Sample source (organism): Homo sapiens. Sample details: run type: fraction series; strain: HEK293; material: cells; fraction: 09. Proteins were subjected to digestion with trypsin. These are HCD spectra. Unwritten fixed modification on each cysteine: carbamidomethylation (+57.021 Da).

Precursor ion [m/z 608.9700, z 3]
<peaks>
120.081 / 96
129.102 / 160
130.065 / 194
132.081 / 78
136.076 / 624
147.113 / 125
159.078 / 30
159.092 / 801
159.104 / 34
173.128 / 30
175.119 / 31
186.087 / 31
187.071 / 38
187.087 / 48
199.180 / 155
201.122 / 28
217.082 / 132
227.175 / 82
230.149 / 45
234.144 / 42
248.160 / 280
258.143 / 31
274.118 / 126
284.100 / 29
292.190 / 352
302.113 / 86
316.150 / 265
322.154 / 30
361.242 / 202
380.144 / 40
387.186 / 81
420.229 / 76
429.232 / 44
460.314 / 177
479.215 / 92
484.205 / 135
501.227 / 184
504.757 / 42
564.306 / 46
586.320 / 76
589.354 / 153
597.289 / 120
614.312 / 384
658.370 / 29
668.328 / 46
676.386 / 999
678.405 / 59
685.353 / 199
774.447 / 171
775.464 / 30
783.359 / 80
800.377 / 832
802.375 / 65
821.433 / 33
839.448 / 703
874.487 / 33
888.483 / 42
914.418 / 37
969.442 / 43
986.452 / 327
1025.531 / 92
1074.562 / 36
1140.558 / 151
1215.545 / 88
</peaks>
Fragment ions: 147.11 y1, 248.16 y2, 361.24 y3, 460.31 y4, 589.35 y5, 676.39 y6, 839.45 y7, 420.23 y7++, 1025.53 y8, 1140.56 y9, 258.14 b2, 387.19 b3, 501.23 b4, 614.31 b5, 685.35 b6, 800.38 b7, 986.45 b8, 129.10 y1-H2O, 658.37 y6-H2O, 821.43 y7-H2O, 504.76 y8-NH3++, 484.21 b4-NH3, 597.29 b5-NH3, 668.33 b6-NH3, 783.36 b7-NH3, 969.44 b8-NH3, 230.15 a2, 586.32 a5, 187.07 internal AD, 217.08 internal SQ[Deamidated], 274.12 internal DW-CO, 302.11 internal DW, 316.15 internal SQ[Deamidated]V, 380.14 internal YSQ[Deamidated], 429.23 internal SQ[Deamidated]VI, 479.22 internal YSQ[Deamidated]V, 136.08 Imm-Y, 159.09 Imm-W
Sequence: KEENLADWYSQ[Deamidated]VITK - 0.99
Molecular formula: C82H125N19O28; Theoretical neutral mass: 1823.8941 Da; Precursor error: -3.3 ppm; From protein: Bifunctional glutamate/proline--tRNA ligase (EPRS1, P07814); Protein positions: 1020-1034; Taxon: Homo sapiens; Stretches of unproven order: K1-E2